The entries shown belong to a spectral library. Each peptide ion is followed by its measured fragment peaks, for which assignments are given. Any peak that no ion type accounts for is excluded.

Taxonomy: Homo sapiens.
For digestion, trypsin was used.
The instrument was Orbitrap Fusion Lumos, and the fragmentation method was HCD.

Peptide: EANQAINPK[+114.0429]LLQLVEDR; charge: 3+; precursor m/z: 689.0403
173.091, int 11 "a2"; 175.118, int 15 "y1"; 183.076, int 9 "b2-H2O"; 243.108, int 19 "int. NQ"; 290.145, int 10 "y2"; 297.119, int 21 "b3-H2O"
314.146, int 18 "int. ANQ"; 315.128, int 6 "b3"; 340.196, int 10 "int. PK[+114.0429]"; 419.187, int 16 "y3"; 425.178, int 20 "b4-H2O"; 453.281, int 16 "int. PK[+114.0429]L"
496.216, int 23 "b5-H2O"; 514.225, int 9 "b5"; 518.257, int 30 "y4"; 566.367, int 9 "int. PK[+114.0429]LL"; 567.328, int 12 "int. INPK[+114.0429]"; 631.341, int 47 "y5"
662.882, int 83 "y10(2+)"; 663.384, int 100 "y10(2+) 13C"; 694.421, int 8 "int. PK[+114.0429]LLQ"; 711.394, int 7 "y11-NH3(2+)"; 719.903, int 12 "y11(2+)"; 720.409, int 18 "y11(2+) 13C"
742.372, int 16 "y6-NH3"; 759.399, int 48 "y6"; 872.479, int 43 "y7"; 985.566, int 40 "y8"; 1324.753, int 21 "y10"
Conf.: 0.99

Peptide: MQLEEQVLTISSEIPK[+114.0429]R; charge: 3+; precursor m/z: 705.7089
175.118, int 10 "y1"; 257.660, int 10 "y3(2+)"; 260.106, int 32 "b2"; 514.310, int 72 "y3"; 627.393, int 26 "y4"; 756.433, int 15 "y5"
759.337, int 17 "b6"; 843.464, int 38 "y6"; 858.403, int 38 "b7"; 930.498, int 100 "y7"; 1043.587, int 21 "y8"; 1054.534, int 16 "b9-H2O"
1144.634, int 41 "y9"; 1257.729, int 13 "y10"
Conf.: 0.99

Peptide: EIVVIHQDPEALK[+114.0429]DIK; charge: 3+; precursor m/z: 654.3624
215.139, int 100 "a2"; 260.196, int 53 "y2"; 514.293, int 51 "y8(2+)"; 617.364, int 77 "y4"; 704.365, int 56 "y11(2+)"; 760.908, int 29 "y12(2+)"
801.479, int 92 "y6"; 859.978, int 81 "y14(2+)"; 916.493, int 45 "b8-H2O"
Conf.: 0.99